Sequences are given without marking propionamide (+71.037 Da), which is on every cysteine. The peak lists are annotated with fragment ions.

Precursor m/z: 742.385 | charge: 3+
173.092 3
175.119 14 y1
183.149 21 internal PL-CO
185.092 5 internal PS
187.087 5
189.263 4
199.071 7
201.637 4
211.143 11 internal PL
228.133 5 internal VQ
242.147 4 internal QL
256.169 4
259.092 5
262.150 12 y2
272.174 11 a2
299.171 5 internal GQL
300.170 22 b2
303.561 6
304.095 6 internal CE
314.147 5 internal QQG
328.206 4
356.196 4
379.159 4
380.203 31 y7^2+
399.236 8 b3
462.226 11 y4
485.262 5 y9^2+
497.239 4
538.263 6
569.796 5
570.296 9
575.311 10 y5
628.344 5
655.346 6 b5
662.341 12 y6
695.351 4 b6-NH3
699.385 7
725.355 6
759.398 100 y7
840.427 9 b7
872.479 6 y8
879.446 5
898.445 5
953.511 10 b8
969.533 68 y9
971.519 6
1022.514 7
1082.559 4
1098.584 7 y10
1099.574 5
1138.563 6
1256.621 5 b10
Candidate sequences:
1) LWVQQGQLCEPLPSLAESR (very high, 99%)
Molecular formula: C98H157N27O30S | Share of listed intensity explained: 76% | Bonds covered: 14 of 18 | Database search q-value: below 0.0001 | Measured neutral mass: 2224.133 Da | Order not shown by the fragments: L1-W2, G6-Q7, A16-E17

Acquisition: The sample was prepared from Bos taurus. Sample conditions: strain: German Holstein; material: kidney cortex and medulla; medium: total mixed ration, 15% crude protein. The enzyme used for digestion was trypsin. The mass spectrometer was Q Exactive HF.